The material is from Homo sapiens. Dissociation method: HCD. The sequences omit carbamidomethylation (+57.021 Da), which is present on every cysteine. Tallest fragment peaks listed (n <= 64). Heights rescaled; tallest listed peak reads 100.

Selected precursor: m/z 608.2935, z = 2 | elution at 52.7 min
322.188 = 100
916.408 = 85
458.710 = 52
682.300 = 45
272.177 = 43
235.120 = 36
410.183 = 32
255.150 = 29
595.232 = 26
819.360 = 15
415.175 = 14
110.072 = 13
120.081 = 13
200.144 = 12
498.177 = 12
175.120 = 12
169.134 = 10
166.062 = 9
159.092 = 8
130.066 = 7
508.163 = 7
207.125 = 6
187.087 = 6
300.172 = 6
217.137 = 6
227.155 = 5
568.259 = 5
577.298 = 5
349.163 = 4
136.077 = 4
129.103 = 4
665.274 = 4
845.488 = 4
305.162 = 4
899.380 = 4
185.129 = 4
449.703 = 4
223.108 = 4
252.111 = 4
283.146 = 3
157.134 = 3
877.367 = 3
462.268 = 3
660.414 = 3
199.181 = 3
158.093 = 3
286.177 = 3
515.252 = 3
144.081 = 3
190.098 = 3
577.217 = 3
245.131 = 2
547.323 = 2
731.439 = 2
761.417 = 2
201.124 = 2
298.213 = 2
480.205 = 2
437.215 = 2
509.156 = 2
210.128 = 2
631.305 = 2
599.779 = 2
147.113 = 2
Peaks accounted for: y1 175.120; y2 322.188; y3 437.215; y4 568.259; y5 682.300; y6 819.360; y6^2 410.183; y7 916.408; y7^2 458.710; y8^2 515.252; b2 300.172; y1-17 158.093; y2-17 305.162; y5-17 665.274; y7-17 899.380; y7-18^2 449.703; b5-17 631.305; b7-17 877.367; a2 272.177; p-17^2 599.779; int. PH-28 207.125; int. PH 235.120; int. HN 252.111; int. PHN 349.163; int. PHNM 480.205; int. HNMD 498.177; int. PHNMD 595.232; H immonium 110.072; F immonium 120.081; W immonium 159.092
Suggested sequence: WLPHNMDFR, probability 0.99
PTMs: none
Elemental formula: C56H78N16O13S
Error: +5.7 ppm